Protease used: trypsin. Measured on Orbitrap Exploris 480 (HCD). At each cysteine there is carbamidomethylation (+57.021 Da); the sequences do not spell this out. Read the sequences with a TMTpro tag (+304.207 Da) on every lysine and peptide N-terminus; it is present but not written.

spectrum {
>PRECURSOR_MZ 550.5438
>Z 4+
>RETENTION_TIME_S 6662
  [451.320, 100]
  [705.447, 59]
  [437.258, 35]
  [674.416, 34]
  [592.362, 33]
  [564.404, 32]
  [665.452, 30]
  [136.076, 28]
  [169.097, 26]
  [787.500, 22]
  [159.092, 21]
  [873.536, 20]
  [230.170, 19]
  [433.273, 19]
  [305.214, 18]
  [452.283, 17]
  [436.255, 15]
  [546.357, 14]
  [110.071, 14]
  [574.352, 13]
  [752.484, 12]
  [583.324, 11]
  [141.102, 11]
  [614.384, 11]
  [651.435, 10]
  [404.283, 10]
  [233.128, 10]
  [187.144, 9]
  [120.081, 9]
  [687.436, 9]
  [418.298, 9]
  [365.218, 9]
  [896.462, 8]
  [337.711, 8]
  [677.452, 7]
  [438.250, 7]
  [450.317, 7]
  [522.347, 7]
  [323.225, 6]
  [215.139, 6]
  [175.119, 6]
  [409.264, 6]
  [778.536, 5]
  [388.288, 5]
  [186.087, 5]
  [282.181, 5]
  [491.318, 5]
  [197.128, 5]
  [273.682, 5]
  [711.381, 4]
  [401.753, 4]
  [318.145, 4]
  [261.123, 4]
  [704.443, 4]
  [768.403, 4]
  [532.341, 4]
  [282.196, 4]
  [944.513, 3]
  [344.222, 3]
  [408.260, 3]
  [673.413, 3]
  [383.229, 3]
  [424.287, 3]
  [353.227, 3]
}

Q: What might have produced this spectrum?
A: FMQGQVPYGSWYK (confidence 0.99)

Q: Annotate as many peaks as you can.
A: 120.081 immonium F | 136.076 immonium Y | 159.092 immonium W | 305.214 whole tag | 318.145 PYG internal | 424.287 a1 | 451.320 y1 | 452.283 b1 | 583.324 b2 | 614.384 y2 | 711.381 b3 | 768.403 b4 | 896.462 b5 | 944.513 y5
Apparently also in the isolation window: VSTLPAITLK/3 at m/z 551.03, with 491.318 b2 | 564.404 y2 | 592.362 b3 | 665.452 y3 | 705.447 b4 | 778.536 y4 | 873.536 b6